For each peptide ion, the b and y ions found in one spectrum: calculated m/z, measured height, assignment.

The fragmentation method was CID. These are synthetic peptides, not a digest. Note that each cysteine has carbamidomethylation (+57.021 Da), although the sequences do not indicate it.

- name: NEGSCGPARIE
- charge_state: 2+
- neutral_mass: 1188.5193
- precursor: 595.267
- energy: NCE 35
m/z	I(rel)	ion
244.093	250	b2
261.145	210	y2
301.114	80	b3
388.146	170	b4
401.697	20	y7^2
417.246	270	y3
445.213	10	y8^2
465.198	509	b9^2
473.724	100	y9^2
488.283	30	y4
521.740	749	b10^2
538.245	210	y10^2
548.177	120	b5
585.336	569	y5
605.198	20	b6
642.357	539	y6
773.288	90	b8
802.388	450	y7
889.420	190	y8
929.389	420	b9
946.441	999	y9
1042.474	70	b10
$$$$

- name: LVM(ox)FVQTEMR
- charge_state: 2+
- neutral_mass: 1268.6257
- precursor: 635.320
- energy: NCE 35
m/z	I(rel)	ion
213.160	70	b2
306.159	100	y2
332.658	30	y5^2
360.195	290	b3
435.202	130	y3
507.264	270	b4
529.244	999	y8^2
536.250	310	y4
578.778	200	y9^2
606.332	470	b5
664.308	490	y5
734.391	160	b6
763.377	270	y6
835.438	70	b7
910.445	659	y7
964.481	60	b8
1057.480	390	y8
1095.521	50	b9
$$$$

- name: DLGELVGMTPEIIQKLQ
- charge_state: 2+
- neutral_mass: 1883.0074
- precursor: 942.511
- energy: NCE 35
m/z	I(rel)	ion
388.255	110	y3
415.182	30	b4
484.792	20	y8^2
516.314	160	y4
528.266	90	b5
627.335	250	b6
629.398	220	y5
684.356	80	b7
735.423	40	y13^2
742.482	110	y6
799.945	40	y14^2
812.934	160	b15^2
815.397	280	b8
828.455	150	y15^2
869.476	999	b16^2
871.525	80	y7
884.997	60	y16^2
916.444	390	b9
968.578	519	y8
1013.497	10	b10
1069.625	360	y9
1142.540	90	b11
1200.666	110	y10
1255.624	220	b12
1257.687	569	y11
1356.755	120	y12
1368.708	240	b13
1469.840	30	y13
1496.766	190	b14
1624.861	70	b15
1737.946	80	b16
$$$$

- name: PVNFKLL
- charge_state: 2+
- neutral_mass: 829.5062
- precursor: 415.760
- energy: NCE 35
m/z	I(rel)	ion
132.102	60	y1
197.128	420	b2
245.186	170	y2
260.678	140	y4^2
293.671	20	b5^2
311.171	130	b3
317.700	10	y5^2
350.213	470	b6^2
367.234	10	y6^2
373.281	80	y3
458.240	50	b4
520.349	120	y4
586.335	190	b5
634.392	999	y5
699.419	170	b6
733.461	140	y6
$$$$

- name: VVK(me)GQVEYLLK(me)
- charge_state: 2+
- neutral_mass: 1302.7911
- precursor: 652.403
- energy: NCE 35
m/z	I(rel)	ion
199.144	10	b2
274.213	50	y2
387.297	30	y3
389.739	30	y6^2
398.276	20	b4
459.258	10	b8^2
515.800	10	b9^2
526.335	50	b5
550.360	200	y4
553.334	999	y9^2
572.342	10	b10^2
602.869	150	y10^2
625.403	60	b6
679.403	40	y5
754.446	120	b7
778.471	70	y6
906.529	40	y7
917.509	50	b8
963.551	420	y8
1030.593	70	b9
1105.662	110	y9
1143.677	90	b10
$$$$

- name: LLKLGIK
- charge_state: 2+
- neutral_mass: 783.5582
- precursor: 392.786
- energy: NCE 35
m/z	I(rel)	ion
147.113	50	y1
227.175	170	b2
260.197	10	y2
279.702	50	y5^2
317.218	60	y3
336.244	70	y6^2
355.270	10	b3
430.302	190	y4
468.354	30	b4
525.376	20	b5
558.397	999	y5
638.460	130	b6
671.481	200	y6
$$$$

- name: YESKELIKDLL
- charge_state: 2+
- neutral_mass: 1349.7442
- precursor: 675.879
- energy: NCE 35
m/z	I(rel)	ion
245.186	70	y2
293.113	290	b2
357.742	210	y6^2
360.213	20	y3
380.145	70	b3
422.263	10	y7^2
432.229	10	b7^2
486.310	30	y8^2
488.308	569	y4
496.277	50	b8^2
508.240	50	b4
529.826	709	y9^2
553.790	659	b9^2
594.348	90	y10^2
601.392	509	y5
610.332	999	b10^2
637.283	170	b5
714.476	170	y6
750.367	270	b6
843.519	260	y7
863.451	779	b7
971.614	70	y8
991.546	180	b8
1058.646	300	y9
1106.573	160	b9
1219.657	30	b10
$$$$